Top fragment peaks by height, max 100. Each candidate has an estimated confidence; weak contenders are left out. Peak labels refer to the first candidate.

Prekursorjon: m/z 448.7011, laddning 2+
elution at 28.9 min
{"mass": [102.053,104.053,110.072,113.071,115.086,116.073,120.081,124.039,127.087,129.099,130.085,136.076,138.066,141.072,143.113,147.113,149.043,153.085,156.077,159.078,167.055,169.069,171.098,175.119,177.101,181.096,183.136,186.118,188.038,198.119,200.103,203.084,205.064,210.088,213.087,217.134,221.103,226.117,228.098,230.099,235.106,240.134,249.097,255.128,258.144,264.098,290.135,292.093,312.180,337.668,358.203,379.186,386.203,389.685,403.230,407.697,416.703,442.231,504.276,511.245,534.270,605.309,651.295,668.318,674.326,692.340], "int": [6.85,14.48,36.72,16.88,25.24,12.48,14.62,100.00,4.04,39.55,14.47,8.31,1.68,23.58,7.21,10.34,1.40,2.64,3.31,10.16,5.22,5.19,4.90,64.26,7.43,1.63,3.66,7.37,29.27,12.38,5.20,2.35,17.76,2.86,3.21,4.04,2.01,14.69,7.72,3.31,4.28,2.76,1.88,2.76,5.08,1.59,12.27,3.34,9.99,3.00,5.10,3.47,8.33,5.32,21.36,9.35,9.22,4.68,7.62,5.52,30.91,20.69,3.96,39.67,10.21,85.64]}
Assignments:
175.119 → y1+
403.230 → y3+
534.270 → y4+
605.309 → y5+
692.340 → y6+
205.064 → b2+
292.093 → b3+
386.203 → y3-NH3+
674.326 → y6-H2O+
337.668 → y6-H2O++
228.098 → b3-CH4SO+
264.098 → a3+
416.703 → prec-CH4SO++
104.053 → Imm-M
Candidate peptides:
* GM[Oxidation]SAMLDR, 0.99
Mods: oxidation on M2 | Molecular formula: C34H61N11O13S2 | Error: -1.7 ppm | Bond coverage: 5 of 7 | Order not shown by the fragments: G1-M2, L6-D7

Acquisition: Material from Campylobacter jejuni subsp. jejuni 81116 was analysed. Periplasmic extracts (TSE osmotic shock), TCA precipitation, TCEP reduction, MMTS blocking, trypsin digestion, Oasis SPE; nanoAcquity UPLC BEH C18 (160 min ACN gradient) coupled to Q Exactive; pooled samples also measured in three m/z ranges. The enzyme used for digestion was trypsin. The instrument was Q Exactive.